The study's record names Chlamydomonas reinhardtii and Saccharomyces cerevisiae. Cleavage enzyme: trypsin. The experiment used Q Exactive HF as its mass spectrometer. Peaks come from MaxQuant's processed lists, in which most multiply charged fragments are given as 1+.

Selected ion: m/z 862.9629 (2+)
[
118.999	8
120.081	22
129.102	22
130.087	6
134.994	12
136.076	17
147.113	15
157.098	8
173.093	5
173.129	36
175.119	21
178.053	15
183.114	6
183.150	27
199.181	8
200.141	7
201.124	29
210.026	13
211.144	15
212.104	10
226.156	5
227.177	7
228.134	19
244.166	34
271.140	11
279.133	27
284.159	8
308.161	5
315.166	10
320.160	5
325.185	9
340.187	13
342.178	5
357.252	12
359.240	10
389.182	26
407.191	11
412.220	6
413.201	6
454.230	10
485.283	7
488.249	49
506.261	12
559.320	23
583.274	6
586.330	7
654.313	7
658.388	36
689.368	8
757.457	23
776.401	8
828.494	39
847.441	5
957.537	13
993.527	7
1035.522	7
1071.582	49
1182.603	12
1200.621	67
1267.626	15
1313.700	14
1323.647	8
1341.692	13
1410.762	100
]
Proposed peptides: {"SLNPIENEAVVAEALR": "99%"}
Modified residues: none; Monoisotopic mass: 1723.9105 Da; Intensity explained: 57%; Taxon: Saccharomyces cerevisiae; Precursor neutral mass: 1723.911 Da; Cleavage: one end was not made by the enzyme; Order taken from the database: S1-L2, A12-E13, A14-L15
Matched peaks: 173.129 a2, 175.119 y1, 183.114 b2-H2O, 183.150 int(PI-CO), 200.141 int(LN-CO), 201.124 b2, 211.144 int(PI), 212.104 int(NP), 228.134 int(LN), 315.166 b3, 325.185 int(LNP), 340.187 int(PIE), 359.240 y3, 412.220 b4, 454.230 int(NPIE), 559.320 y5, 583.274 int(PIENE), 654.313 int(PIENEA), 658.388 y6, 757.457 y7, 828.494 y8, 957.537 y9, 1071.582 y10, 1182.603 y11-H2O, 1200.621 y11, 1313.700 y12, 1410.762 y13